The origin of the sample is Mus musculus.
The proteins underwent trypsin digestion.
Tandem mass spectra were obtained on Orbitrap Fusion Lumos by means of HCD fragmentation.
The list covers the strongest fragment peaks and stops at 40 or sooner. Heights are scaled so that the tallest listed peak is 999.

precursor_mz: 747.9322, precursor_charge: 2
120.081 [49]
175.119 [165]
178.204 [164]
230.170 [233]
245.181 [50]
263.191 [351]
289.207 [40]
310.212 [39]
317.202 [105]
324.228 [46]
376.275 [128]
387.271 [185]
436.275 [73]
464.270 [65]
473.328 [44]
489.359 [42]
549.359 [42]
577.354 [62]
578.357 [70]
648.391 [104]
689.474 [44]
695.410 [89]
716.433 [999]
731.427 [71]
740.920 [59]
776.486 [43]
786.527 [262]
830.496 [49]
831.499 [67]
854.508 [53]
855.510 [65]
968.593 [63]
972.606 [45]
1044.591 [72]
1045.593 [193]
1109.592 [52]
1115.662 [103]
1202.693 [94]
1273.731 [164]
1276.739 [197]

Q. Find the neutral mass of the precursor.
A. Computed: 1493.850 Da. Method: (m/z − 1.00728) × 2.

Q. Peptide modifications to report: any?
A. Yes, it bears a TMT 6/10/11-plex tag on the N-terminus and oxidation on M5.

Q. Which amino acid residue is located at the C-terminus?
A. Arginine, R.

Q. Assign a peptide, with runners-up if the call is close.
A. [TMT6plex]-SFLAM[Oxidation]VVDIVR
Confidence: 0.99

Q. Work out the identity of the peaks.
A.
- 175.119: y1
- 387.271: y3
- 317.202: b1
- 464.270: b2
- 577.354: b3
- 648.391: b4
- 854.508: y8-CH4SO
- 731.427: b5-CH4SO
- 830.496: b6-CH4SO
- 1044.591: b8-CH4SO
- 289.207: a1
- 436.275: a2
- 549.359: a3
- 120.081: immonium F
- 230.170: cleaved tag

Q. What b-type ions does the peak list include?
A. b1, b2, b3 and b4.